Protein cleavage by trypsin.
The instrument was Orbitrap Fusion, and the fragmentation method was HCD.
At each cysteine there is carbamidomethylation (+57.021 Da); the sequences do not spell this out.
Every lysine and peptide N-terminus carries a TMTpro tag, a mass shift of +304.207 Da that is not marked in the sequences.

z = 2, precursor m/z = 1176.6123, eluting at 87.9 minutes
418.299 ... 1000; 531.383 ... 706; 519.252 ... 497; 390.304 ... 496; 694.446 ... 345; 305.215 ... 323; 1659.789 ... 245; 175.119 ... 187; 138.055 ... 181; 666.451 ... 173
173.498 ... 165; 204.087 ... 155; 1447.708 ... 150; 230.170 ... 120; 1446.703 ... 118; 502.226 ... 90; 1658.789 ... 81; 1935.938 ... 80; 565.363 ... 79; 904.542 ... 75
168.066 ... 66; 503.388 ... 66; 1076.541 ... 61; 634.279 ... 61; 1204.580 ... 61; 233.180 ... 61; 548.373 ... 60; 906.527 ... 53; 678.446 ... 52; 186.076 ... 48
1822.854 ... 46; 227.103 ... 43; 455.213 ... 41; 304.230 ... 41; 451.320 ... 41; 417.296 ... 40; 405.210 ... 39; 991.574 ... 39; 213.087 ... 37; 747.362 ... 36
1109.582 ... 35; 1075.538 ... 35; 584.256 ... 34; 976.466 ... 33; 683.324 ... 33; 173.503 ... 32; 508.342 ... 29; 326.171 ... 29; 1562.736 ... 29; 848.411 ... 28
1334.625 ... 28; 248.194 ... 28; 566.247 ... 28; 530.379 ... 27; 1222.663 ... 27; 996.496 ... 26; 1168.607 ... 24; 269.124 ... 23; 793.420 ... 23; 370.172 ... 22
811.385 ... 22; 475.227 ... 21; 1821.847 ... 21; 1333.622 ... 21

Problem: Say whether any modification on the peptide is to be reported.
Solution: None.

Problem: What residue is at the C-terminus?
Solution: Arginine (R)

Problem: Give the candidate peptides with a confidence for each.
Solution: ILYPDLEEVQTLDNTER (0.99)

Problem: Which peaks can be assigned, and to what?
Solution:
y1 175.119
y3 405.210
y4 519.252
y5 634.279
y6 747.362
y7 848.411
y8 976.466
y9 1075.538
y10 1204.580
y11 1333.622
y12 1446.703
y14 1658.789
y15 1821.847
b1 418.299
b2 531.383
b3 694.446
b5 906.527
y4-NH3 502.226
a1 390.304
a2 503.388
a3 666.451
internal-PD 213.087
internal-PDL 326.171
internal-PDLE 455.213
internal-PDLEE 584.256
internal-PDLEEV 683.324
intact tag 305.215
y11 M+1 1334.625
y12 M+1 1447.708

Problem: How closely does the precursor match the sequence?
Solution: The m/z calculates to 1176.6163, so the error is -3.4 ppm.

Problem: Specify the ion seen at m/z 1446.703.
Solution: m/z: 1446.703 | Ion: y12 | Description: the last 12 residues (LEEVQTLDNTER), charge 1+